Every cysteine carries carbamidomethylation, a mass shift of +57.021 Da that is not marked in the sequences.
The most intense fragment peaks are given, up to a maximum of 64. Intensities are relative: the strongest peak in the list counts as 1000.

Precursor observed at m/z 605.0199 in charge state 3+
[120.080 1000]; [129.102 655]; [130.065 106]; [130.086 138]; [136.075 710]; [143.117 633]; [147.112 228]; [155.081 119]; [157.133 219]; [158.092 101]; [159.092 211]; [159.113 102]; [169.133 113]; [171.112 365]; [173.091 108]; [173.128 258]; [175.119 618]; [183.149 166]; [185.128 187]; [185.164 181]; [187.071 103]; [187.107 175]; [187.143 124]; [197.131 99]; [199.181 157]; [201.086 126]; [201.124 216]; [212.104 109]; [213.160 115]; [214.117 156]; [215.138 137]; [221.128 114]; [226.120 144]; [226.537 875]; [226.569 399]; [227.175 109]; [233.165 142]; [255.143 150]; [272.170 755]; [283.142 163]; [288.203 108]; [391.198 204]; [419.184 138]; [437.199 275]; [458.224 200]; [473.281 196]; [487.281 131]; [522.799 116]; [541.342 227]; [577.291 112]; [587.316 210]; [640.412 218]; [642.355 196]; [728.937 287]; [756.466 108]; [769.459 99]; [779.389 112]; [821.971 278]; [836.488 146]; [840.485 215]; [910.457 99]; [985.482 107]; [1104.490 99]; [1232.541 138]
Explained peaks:
ion	m/z
y1 +R	175.119
y2 +P	272.170
y5 +GVI	541.342
y6 +V	640.412
y7 +E	769.459
y8 +A	840.485
y13^2	728.937
y15^2 +AD	821.971
b2 +GL	171.112
b8	836.488
b9^2 +H	487.281
b10^2 +A	522.799
b11^2 +E	587.316
y1-NH3	158.092
y2-NH3	255.143
a2	143.117
Top hit: GLADIRPLHAEVGVIPR
Conf.: 99%
Elemental formula: C81H137N25O22
Mass error: +0.5 ppm
Backbone bonds with an ion: 9 of 16
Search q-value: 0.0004
Observed mass: 1812.038 Da
Order taken from the database: G1-L2, A3-D4, I5-L8, G13-I15

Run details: Conditions of this sample: material: tomb wall material. For digestion, trypsin was used. Spectra from Orbitrap Exploris 480.